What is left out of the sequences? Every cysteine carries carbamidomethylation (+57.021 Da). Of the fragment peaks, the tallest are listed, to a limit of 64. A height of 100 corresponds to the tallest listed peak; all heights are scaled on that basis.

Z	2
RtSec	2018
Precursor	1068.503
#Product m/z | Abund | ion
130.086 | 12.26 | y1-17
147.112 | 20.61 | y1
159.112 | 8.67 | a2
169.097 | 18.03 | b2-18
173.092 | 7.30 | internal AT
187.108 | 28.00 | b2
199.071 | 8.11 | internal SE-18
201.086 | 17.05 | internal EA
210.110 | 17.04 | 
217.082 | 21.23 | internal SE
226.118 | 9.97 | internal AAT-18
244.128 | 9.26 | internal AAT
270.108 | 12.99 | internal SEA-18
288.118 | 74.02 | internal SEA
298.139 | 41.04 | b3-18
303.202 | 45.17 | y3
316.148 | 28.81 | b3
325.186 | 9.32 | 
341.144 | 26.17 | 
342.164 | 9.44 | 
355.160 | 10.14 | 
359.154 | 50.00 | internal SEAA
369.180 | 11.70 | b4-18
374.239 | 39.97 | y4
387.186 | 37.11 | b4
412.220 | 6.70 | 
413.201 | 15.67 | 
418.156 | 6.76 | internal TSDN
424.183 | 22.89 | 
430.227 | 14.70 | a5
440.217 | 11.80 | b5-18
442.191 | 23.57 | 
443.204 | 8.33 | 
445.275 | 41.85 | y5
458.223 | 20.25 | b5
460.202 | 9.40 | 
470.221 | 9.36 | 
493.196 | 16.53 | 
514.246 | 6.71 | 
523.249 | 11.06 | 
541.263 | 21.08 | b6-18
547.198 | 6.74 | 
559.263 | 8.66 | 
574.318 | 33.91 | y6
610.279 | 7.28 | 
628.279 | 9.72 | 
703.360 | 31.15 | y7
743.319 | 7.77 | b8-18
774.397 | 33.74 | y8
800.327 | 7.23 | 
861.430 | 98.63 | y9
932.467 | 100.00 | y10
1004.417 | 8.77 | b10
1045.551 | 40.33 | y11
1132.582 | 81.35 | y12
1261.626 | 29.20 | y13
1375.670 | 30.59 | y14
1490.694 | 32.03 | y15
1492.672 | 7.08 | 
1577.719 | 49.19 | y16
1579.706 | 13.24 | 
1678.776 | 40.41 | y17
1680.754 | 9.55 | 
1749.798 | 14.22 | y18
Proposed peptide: VSEAATSDNESLASAEEAAGVK 99%
Modified residues: none; Calculated mass: 2134.9866 Da; Order not fixed by the main ion series: V1-S2, G20-V21

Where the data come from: Protein digestion was performed with trypsin. The peptide ions were fragmented by HCD; the mass spectrometer was Q Exactive.